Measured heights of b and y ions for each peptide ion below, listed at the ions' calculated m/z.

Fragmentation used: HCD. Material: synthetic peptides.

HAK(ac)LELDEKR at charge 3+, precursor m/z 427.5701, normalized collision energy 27
152.111 | 50 y2^2
175.119 | 150 y1
190.108 | 60 b3^2
209.103 | 160 b2
216.632 | 230 y3^2
246.650 | 30 b4^2
274.145 | 130 y4^2
303.214 | 260 y2
311.171 | 150 b5^2
330.687 | 430 y5^2
379.209 | 550 b3
395.209 | 40 y6^2
432.257 | 360 y3
451.751 | 30 y7^2
492.293 | 650 b4
536.803 | 140 y8^2
547.283 | 1000 y4
572.322 | 200 y9^2
621.336 | 810 b5
660.367 | 550 y5
734.420 | 50 b6
789.410 | 190 y6
849.446 | 170 b7
902.494 | 90 y7
978.489 | 30 b8

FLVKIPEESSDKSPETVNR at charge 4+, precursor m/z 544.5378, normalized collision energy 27
175.119 | 20 y1
245.143 | 20 y4^2
261.160 | 450 b2
289.162 | 60 y2
349.181 | 20 y9^3
349.734 | 30 b6^2
358.190 | 200 y6^2
360.228 | 40 b3
388.230 | 70 y3
401.706 | 70 y7^2
407.202 | 20 y11^3
414.255 | 40 b7^2
465.754 | 60 y8^2
478.776 | 30 b8^2
488.323 | 30 b4
489.278 | 190 y4
523.267 | 60 y9^2
525.581 | 160 y14^3
563.276 | 50 y15^3
566.783 | 180 y10^2
601.407 | 130 b5
605.974 | 220 y16^3
610.299 | 480 y11^2
618.321 | 50 y5
638.997 | 990 y17^3
674.821 | 290 y12^2
676.692 | 320 y18^3
715.373 | 230 y6
739.342 | 70 y13^2
787.868 | 1000 y14^2
802.405 | 120 y7
827.503 | 60 b7
843.933 | 20 b15^2
844.410 | 380 y15^2
908.458 | 50 y16^2
930.500 | 20 y8
956.545 | 30 b8

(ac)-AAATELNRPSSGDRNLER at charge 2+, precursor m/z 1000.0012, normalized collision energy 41
175.119 | 870 y1
185.092 | 1000 b2
256.129 | 810 b3
357.177 | 330 b4
417.246 | 160 y3
486.219 | 160 b5
531.289 | 500 y4
687.390 | 180 y5
734.861 | 90 b14^2
848.424 | 100 b16^2
869.448 | 200 b8
912.945 | 290 b17^2
1312.613 | 340 b13

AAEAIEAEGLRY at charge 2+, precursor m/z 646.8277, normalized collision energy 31
143.081 | 510 b2
182.081 | 70 y1
272.124 | 690 b3
338.182 | 130 y2
343.161 | 720 b4
451.266 | 40 y3
456.245 | 120 b5
475.751 | 20 y8^2
508.288 | 330 y4
585.288 | 50 b6
637.330 | 260 y5
656.325 | 80 b7
708.367 | 540 y6
837.410 | 1000 y7
950.494 | 460 y8
1021.531 | 300 y9
1150.574 | 100 y10

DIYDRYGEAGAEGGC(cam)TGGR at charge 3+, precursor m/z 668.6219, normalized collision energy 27
175.119 | 20 y1
229.118 | 130 b2
275.624 | 20 y5^2
289.162 | 70 y3
332.645 | 30 y7^2
390.210 | 90 y4
397.167 | 20 y8^2
432.685 | 10 y9^2
496.714 | 10 y11^2
506.722 | 20 b8^2
542.241 | 40 b9^2
550.240 | 70 y5
570.751 | 80 b10^2
606.270 | 40 b11^2
607.262 | 160 y6
663.310 | 30 b5
664.283 | 620 y7
670.791 | 10 b12^2
671.278 | 20 y14^2
749.329 | 120 y15^2
793.326 | 280 y8
806.842 | 200 y16^2
864.363 | 60 y9
883.394 | 20 b7
888.374 | 1000 y17^2
921.384 | 110 y10
992.421 | 30 y11
1012.437 | 120 b8
1083.474 | 100 b9
1140.496 | 130 b10
1211.533 | 110 b11
1340.575 | 30 b12
1341.549 | 20 y14

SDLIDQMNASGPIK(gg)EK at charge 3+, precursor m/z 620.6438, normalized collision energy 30
147.113 | 180 y1
203.066 | 470 b2
276.155 | 220 y2
316.150 | 830 b3
364.719 | 310 y5^2
393.229 | 70 y6^2
429.234 | 140 b4
436.745 | 110 y7^2
472.264 | 50 y8^2
518.293 | 450 y3
529.285 | 50 y9^2
544.261 | 50 b5
594.806 | 150 y10^2
631.377 | 80 y4
658.835 | 80 y11^2
672.320 | 90 b6
716.348 | 290 y12^2
728.430 | 480 y5
772.891 | 350 y13^2
785.452 | 730 y6
803.360 | 60 b7
829.433 | 130 y14^2
872.484 | 1000 y7
943.521 | 450 y8
1057.564 | 470 y9
1188.604 | 290 y10

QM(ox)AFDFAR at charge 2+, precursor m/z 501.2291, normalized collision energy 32
175.119 | 200 y1
246.156 | 110 y2
276.101 | 60 b2
328.164 | 20 y5^2
393.224 | 590 y3
437.200 | 10 y7^2
508.251 | 610 y4
655.320 | 470 y5
726.357 | 1000 y6
873.392 | 30 y7

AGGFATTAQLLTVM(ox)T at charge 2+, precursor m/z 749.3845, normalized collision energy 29
120.066 | 30 y1
129.066 | 20 b2
186.087 | 50 b3
267.101 | 1000 y2
333.156 | 160 b4
366.169 | 180 y3
404.193 | 120 b5
467.217 | 130 y4
505.241 | 80 b6
580.301 | 60 y5
606.288 | 40 b7
677.325 | 50 b8
693.385 | 60 y6
805.384 | 110 b9
821.444 | 30 y7
892.481 | 10 y8
918.468 | 170 b10
1031.552 | 70 b11
1132.600 | 40 b12

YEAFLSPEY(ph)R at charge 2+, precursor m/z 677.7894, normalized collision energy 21
175.119 | 30 y1
293.113 | 330 b2
364.150 | 320 b3
418.149 | 10 y2
422.684 | 20 y6^2
496.218 | 30 y7^2
511.219 | 210 b4
531.736 | 150 y8^2
624.303 | 310 b5
644.244 | 520 y4
711.335 | 140 b6
731.276 | 1000 y5
844.360 | 430 y6
991.428 | 300 y7
1062.466 | 320 y8
1191.508 | 10 y9

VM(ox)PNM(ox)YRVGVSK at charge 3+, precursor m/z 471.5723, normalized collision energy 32
147.113 | 99 y1
234.145 | 161 y2
247.111 | 136 b2
390.235 | 37 y4
404.737 | 25 y7^2
478.255 | 25 y8^2
489.303 | 25 y5
535.277 | 123 y9^2
540.752 | 25 b9^2
583.803 | 1000 y10^2
645.404 | 25 y6
657.321 | 37 y11^2
808.468 | 74 y7
955.503 | 74 y8
1069.546 | 86 y9
1080.496 | 25 b9

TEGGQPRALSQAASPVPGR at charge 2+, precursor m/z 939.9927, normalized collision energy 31
175.119 | 180 y1
231.098 | 60 b2
329.193 | 540 y3
473.199 | 90 b5
525.314 | 190 y5
612.346 | 160 y6
683.383 | 50 y7
703.897 | 190 y14^2
726.353 | 160 b7
754.421 | 70 y8
775.900 | 50 b16^2
824.948 | 1000 y17^2
969.511 | 100 y10
1153.632 | 70 y12
1354.671 | 80 b14
1550.792 | 180 b16